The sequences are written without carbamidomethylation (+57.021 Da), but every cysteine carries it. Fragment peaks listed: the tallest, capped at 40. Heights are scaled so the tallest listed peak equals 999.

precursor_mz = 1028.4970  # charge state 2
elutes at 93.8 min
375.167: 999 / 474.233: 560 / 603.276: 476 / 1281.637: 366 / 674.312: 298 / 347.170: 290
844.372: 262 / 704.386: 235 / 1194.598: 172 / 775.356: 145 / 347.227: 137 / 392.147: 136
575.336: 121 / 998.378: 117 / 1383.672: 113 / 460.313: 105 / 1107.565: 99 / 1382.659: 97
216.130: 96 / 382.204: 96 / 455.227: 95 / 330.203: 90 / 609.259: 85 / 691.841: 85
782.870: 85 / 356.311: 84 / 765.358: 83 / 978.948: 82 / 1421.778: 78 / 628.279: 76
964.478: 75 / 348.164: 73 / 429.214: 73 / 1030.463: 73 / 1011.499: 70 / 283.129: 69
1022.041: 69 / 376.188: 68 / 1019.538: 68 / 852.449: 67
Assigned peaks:
- 216.130: y2-18
- 330.203: y3-17
- 347.170: a3
- 347.227: y3
- 375.167: b3
- 376.188: internal-FVE
- 392.147: internal-FED
- 460.313: y4
- 474.233: b4
- 575.336: y5
- 603.276: b5
- 674.312: b6
- 691.841: y12^2
- 704.386: y6
- 775.356: b7
- 782.870: y14-18^2
- 844.372: b8-18
- 1107.565: y9
- 1194.598: y10
- 1281.637: y11
- 1382.659: y12
- 1383.672: y12 iso1
Best candidate: [Acetyl]-ANFVEATSSQQFEDLLSK
Posterior probability: 99%
Lower-ranked matches: none
Elemental formula: C90H138N22O33
Calculated monoisotopic mass: 2054.9797 Da
Explained intensity: 78%
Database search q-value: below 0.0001
Neutral mass: 2054.979 Da
Stretches of unproven order: A1-F3, Q10-F12, L16-K18

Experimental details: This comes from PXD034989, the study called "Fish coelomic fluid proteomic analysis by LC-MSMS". Proteins were digested with trypsin. Spectrometer: timsTOF Pro.